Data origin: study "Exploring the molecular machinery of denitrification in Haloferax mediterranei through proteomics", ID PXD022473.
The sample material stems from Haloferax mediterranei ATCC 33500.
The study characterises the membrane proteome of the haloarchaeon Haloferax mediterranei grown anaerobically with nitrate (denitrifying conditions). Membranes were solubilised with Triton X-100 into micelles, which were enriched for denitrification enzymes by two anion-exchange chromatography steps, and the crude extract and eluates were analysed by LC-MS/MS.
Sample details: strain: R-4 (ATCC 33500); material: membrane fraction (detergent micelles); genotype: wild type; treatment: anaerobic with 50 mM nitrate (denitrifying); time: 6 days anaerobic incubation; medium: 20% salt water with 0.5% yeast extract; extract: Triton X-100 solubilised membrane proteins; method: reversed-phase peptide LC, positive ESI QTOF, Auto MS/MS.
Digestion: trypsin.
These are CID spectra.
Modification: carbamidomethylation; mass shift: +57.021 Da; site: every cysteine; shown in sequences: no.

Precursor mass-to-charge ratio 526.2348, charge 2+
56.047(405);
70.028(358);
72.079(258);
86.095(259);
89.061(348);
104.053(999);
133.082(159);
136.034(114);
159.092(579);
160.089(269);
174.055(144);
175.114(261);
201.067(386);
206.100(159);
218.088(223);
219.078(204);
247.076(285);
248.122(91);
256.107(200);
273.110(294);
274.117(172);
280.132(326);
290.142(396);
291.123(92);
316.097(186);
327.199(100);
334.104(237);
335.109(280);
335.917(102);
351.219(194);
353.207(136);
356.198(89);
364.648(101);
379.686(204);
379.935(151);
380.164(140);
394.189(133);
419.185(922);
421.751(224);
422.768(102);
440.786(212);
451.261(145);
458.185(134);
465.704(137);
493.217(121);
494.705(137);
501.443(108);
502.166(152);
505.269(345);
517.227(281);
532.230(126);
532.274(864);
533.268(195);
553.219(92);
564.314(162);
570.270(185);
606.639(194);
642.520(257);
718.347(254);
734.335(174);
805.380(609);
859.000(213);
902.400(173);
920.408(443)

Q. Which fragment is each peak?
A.
86.095,imm(L/I)
104.053,imm(M)
159.092,imm(W)
219.078,a(2)
247.076,b(2)
256.107,internal SW-H2O
274.117,internal SW
290.142,y(2)
316.097,b(3)-H2O
334.104,b(3)
394.189,y(6)-H2O²⁺
419.185,y(3)
502.166,b(4)-H2O
517.227,parent-H2O²⁺
532.274,y(4)
718.347,y(5)
805.380,y(6)
902.400,y(7)-H2O
920.408,y(7)

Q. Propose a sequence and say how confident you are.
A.
1. MDSWLEDR (prob. 90%)

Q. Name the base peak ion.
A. The ion imm(M) accounts for m/z 104.053: the immonium ion of methionine.